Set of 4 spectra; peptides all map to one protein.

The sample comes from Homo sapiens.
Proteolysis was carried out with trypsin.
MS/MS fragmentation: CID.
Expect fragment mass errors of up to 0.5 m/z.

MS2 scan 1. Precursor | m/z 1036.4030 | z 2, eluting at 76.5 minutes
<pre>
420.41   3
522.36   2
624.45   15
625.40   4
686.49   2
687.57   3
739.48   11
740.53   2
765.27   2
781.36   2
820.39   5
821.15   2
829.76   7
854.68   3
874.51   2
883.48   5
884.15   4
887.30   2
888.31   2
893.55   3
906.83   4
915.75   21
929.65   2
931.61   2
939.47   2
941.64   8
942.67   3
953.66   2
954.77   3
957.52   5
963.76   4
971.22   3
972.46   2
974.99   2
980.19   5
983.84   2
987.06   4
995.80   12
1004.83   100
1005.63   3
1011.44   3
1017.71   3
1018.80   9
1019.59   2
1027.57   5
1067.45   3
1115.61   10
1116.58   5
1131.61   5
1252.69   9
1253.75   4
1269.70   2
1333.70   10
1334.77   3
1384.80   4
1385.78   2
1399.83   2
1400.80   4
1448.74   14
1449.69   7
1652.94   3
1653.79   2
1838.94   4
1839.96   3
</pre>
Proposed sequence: IEGDEEM(ox)HC(pam)SDDGFWSK, probability 90%
Ions assigned: 420.41 = y3 | 624.45 = y5 | 625.40 = y5 13C | 739.48 = y6 | 740.53 = y6 13C | 820.39 = b7 | 854.68 = y7 | 915.75 = y15++ | 939.47 = b8-H2O | 941.64 = y8 | 942.67 = y8 13C | 957.52 = b8 | 980.19 = y16++ | 1027.57 = parent-H2O++ | 1115.61 = y9 | 1116.58 = y9 13C | 1131.61 = b9 | 1252.69 = y10 | 1253.75 = y10 13C | 1333.70 = b11 | 1334.77 = b11 13C | 1399.83 = y11 | 1448.74 = b12 | 1449.69 = b12 13C | 1838.94 = b15 | 1839.96 = b15 13C

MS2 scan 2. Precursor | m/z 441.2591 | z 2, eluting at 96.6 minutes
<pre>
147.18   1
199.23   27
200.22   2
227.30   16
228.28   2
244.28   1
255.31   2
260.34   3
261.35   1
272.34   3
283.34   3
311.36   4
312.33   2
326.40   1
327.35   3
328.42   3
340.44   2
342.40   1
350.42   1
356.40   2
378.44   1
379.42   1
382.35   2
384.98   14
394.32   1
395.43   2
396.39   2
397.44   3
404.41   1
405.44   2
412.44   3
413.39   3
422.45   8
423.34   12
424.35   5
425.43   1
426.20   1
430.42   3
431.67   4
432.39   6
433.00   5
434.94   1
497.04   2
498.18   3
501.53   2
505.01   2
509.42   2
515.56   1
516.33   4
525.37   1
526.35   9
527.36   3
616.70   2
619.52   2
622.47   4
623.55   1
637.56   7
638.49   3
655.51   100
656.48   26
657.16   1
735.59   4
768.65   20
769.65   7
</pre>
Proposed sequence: ILEEHLK, probability 99%
Ions assigned: 199.23 = a2 | 227.30 = b2 | 260.34 = y2 | 356.40 = b3 | 384.98 = y6++ | 397.44 = y3 | 432.39 = parent-H2O++ | 526.35 = y4 | 527.36 = y4 13C | 622.47 = b5 | 623.55 = b5 13C | 637.56 = y5-H2O | 655.51 = y5 | 656.48 = y5 13C | 735.59 = b6 | 768.65 = y6 | 769.65 = y6 13C

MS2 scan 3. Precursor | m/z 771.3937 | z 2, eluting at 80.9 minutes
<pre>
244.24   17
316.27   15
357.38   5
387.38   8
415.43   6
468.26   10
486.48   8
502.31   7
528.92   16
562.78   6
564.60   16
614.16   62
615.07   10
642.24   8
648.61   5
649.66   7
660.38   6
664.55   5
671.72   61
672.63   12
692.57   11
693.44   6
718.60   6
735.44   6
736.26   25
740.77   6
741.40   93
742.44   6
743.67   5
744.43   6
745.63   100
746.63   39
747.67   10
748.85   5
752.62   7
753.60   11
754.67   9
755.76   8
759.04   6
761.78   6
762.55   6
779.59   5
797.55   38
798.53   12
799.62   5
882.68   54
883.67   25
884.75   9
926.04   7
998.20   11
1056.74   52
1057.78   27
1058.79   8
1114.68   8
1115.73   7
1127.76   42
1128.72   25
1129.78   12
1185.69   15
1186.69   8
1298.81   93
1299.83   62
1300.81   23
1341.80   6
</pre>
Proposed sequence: SIDVAC(pam)HPGYALPK, probability 90%
Ions assigned: 244.24 = y2 | 316.27 = b3 | 357.38 = y3 | 387.38 = a4 | 415.43 = b4 | 486.48 = b5 | 528.92 = y9++ | 564.60 = y10++ | 614.16 = y11++ | 648.61 = y6 | 660.38 = b6 | 671.72 = y12++ | 745.63 = y7 | 746.63 = y7 13C | 779.59 = b7-H2O | 797.55 = b7 | 798.53 = b7 13C | 882.68 = y8 | 883.67 = y8 13C | 1056.74 = y9 | 1057.78 = y9 13C | 1114.68 = b10 | 1115.73 = b10 13C | 1127.76 = y10 | 1128.72 = y10 13C | 1185.69 = b11 | 1186.69 = b11 13C | 1298.81 = b12 | 1299.83 = b12 13C | 1341.80 = y12

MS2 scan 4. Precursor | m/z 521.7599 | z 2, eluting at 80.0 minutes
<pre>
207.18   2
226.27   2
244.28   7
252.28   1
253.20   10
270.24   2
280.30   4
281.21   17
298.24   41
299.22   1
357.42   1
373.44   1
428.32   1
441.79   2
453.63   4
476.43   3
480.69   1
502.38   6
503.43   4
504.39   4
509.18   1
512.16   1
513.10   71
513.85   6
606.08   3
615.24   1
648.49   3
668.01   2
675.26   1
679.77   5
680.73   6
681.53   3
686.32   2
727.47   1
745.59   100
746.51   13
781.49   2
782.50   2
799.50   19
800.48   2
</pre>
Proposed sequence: C(cam)HPGYALPK, probability 99%
Ions assigned: 244.28 = y2 | 280.30 = b2-H2O | 281.21 = b2-NH3 | 298.24 = b2 | 441.79 = y8++ | 513.10 = parent-H2O++ | 648.49 = y6 | 686.32 = b6 | 745.59 = y7 | 746.51 = y7 13C | 799.50 = b7 | 800.48 = b7 13C

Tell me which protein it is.
Complement factor H (CFH, P08603).

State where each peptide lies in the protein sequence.
IEGDEEMHCSDDGFWSK (184-200), SIDVACHPGYALPK (411-424), CHPGYALPK (416-424), ILEEHLK (760-766).

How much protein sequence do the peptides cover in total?
The sequence coverage is 38 of 1231 residues, equal to 3%.